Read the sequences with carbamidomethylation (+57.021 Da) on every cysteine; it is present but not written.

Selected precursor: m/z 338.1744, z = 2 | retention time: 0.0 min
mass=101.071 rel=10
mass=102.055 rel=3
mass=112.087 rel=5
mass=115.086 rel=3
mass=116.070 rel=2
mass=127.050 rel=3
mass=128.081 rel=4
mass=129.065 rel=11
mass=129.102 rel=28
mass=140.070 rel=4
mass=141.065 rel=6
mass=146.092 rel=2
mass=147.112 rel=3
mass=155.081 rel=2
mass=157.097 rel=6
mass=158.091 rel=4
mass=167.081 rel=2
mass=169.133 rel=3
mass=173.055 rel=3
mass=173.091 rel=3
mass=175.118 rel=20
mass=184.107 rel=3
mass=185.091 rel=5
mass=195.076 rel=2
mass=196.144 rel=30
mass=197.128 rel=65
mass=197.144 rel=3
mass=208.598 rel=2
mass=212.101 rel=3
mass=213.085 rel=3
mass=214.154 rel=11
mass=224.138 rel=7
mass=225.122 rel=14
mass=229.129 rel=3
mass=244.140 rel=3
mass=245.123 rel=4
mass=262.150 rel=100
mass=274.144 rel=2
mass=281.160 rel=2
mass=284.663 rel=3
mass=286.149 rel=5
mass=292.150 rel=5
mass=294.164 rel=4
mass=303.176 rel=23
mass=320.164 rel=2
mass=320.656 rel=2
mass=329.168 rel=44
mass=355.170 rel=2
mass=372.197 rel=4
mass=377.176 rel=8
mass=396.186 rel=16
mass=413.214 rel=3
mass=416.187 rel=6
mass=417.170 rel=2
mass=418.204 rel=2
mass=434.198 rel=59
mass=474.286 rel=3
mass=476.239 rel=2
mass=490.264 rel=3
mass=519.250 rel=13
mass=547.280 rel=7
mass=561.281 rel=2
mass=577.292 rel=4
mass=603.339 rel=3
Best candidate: GAIGDSR - 50%; alternatively GALGDSR - 50%
I/L variants: identical fragment masses.
Measured neutral mass: 674.334 Da
Annotation, taking the likeliest candidate: 101.071 (a2), 112.087 (R-17 immonium), 129.065 (b2), 158.091 (y1-17), 173.055 (GD internal), 175.118 (y1), 208.598 (y4-18(2+)), 214.154 (a3), 224.138 (b3-18), 244.140 (y2-18), 245.123 (y2-17), 262.150 (y2), 274.144 (y5(2+)), 281.160 (b4-18), 329.168 (prec-18(2+)), 377.176 (y3), 396.186 (b5-18), 416.187 (y4-18), 417.170 (y4-17), 434.198 (y4), 547.280 (y5)

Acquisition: The biological material was derived from Marchantia polymorpha. The enzyme used for digestion was trypsin. Which instrument and fragmentation? Q Exactive Plus and HCD.